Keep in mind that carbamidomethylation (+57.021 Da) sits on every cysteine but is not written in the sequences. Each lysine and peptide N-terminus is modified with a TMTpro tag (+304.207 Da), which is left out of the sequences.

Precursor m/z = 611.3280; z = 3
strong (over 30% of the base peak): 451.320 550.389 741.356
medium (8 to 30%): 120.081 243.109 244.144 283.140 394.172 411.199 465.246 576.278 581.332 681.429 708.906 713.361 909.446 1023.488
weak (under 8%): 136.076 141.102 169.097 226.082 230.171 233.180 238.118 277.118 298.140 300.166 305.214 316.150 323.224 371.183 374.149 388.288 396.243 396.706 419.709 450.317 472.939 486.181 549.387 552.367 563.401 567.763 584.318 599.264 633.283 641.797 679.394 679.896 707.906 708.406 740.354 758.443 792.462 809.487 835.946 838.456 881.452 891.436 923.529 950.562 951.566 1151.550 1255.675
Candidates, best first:
1) CFEPANQMVK | very high
Precursor mass error: +0.2 ppm
Explained intensity: 69%
Peptide ends: one end was not made by the enzyme
Order not fixed by the main ion series: F2-E3, P4-A5
What each peak is: 120.08 is Imm-F | 141.10 is int(PA-28) | 169.10 is int(PA) | 243.11 is int(NQ) | 277.12 is int(FE) | 283.14 is int(PAN) | 298.14 is int(EPA) | 305.21 is tag ion | 374.15 is int(NQM) | 411.20 is int(PANQ) | 451.32 is y(1) | 465.25 is b(1) | 550.39 is y(2) | 584.32 is a(2) | 681.43 is y(3) | 713.36 is a(3) | 741.36 is b(3) | 792.46 is y(4)-17 | 809.49 is y(4) | 881.45 is a(5) | 891.44 is b(5)-18 | 909.45 is b(5) | 923.53 is y(5) | 1023.49 is b(6) | 1151.55 is b(7)

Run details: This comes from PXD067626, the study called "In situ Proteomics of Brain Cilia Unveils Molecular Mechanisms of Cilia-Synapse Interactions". This one is from Mus musculus. Sample details: extract: streptavidin-enriched biotinylated proteins; fraction: fraction 8. Peptides were generated by digestion with trypsin. Which fragmentation method? HCD.